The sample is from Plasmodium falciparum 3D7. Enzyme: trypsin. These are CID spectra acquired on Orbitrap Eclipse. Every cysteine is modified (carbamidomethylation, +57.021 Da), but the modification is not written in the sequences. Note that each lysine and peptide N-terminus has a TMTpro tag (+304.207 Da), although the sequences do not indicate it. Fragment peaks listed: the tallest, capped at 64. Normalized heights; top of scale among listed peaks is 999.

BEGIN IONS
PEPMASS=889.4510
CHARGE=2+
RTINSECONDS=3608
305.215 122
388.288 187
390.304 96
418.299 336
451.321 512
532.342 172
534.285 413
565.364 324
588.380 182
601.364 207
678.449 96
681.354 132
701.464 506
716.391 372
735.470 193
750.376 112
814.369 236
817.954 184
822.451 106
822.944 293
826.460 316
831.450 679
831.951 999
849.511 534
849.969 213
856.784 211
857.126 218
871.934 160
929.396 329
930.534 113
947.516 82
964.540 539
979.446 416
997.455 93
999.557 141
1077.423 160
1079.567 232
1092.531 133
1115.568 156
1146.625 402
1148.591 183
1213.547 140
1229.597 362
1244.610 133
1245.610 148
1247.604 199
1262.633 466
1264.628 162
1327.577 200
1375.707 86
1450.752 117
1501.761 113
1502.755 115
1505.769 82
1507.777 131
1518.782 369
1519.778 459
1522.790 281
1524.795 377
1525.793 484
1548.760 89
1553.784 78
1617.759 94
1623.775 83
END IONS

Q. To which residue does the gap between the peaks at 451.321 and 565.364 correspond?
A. Gap 114.043: asparagine (N), residue mass 114.043.

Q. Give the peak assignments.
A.
- y1+, 451.321
- y2+, 565.364
- y3+, 678.449
- y4+, 735.470
- y5+, 849.511
- y6+, 964.540
- y7+, 1079.567
- b1+, 418.299
- b2+, 532.342
- b4+, 814.369
- b5+, 929.396
- b8+, 1213.547
- b9+, 1327.577
- y6-NH3+, 947.516
- y8-H3PO4+, 1148.591
- y9-H3PO4+, 1262.633
- b3-H3PO4+, 601.364
- b4-H3PO4+, 716.391
- b8-H3PO4+, 1115.568
- a1+, 390.304
- whole tag, 305.215

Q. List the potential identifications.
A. INS(ph)DDNGINK, 99%